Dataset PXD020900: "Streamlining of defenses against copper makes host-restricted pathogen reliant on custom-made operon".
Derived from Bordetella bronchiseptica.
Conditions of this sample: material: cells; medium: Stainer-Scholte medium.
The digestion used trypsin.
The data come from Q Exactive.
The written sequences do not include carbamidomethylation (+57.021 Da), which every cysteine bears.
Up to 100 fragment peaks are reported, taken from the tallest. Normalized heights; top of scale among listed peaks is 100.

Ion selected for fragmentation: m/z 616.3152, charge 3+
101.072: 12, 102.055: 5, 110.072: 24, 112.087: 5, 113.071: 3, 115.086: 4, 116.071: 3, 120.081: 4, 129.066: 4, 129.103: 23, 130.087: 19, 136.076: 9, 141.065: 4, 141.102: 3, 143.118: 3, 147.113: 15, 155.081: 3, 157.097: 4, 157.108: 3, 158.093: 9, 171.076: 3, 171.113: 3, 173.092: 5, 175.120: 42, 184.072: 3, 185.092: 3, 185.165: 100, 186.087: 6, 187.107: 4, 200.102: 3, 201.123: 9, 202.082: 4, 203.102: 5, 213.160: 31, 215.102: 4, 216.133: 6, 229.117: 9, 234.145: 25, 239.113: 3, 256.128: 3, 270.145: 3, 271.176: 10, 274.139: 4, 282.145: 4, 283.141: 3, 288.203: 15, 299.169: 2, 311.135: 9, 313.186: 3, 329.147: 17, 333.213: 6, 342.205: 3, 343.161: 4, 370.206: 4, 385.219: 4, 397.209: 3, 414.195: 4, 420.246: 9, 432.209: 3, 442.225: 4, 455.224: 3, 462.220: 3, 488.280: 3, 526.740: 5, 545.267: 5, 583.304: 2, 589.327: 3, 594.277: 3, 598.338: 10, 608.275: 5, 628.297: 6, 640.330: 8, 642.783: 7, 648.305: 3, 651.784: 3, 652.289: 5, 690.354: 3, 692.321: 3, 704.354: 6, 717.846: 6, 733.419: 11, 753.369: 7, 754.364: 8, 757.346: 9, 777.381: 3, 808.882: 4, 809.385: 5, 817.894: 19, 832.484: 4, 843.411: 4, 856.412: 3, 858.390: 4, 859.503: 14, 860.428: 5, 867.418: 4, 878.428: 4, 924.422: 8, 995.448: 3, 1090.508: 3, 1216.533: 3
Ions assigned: 102.055 imm(E), 110.072 imm(H), 112.087 imm(R-NH3), 129.103 y1-H2O, 130.087 y1-NH3, 136.076 imm(Y), 147.113 y1, 185.165 a2, 187.107 SV internal, 201.123 VE-CO internal, 213.160 b2, 216.133 y2-H2O, 229.117 VE internal, 234.145 y2, 239.113 TH internal, 256.128 SVS-H2O internal, 274.139 SVS internal, 333.213 y3, 342.205 b3, 370.206 b7-H2O 2+, 420.246 y4, 583.304 y5, 640.330 y6, 717.846 y13 2+, 753.369 y14 2+, 777.381 y7, 808.882 y15-H2O 2+, 809.385 y15-NH3 2+, 817.894 y15 2+, 860.428 y8-H2O, 867.418 y16 2+, 878.428 y8, 1090.508 y10
Rank 1: LVEASTRPDTHGYSVSK - 0.99
Calculated monoisotopic mass: 1845.9221 Da | Mass error: +0.9 ppm | Bond coverage: 13 of 16 | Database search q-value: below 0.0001 | Taxon: Bordetella bronchiseptica | Residues the ladder does not order: S5-R7, P8-D9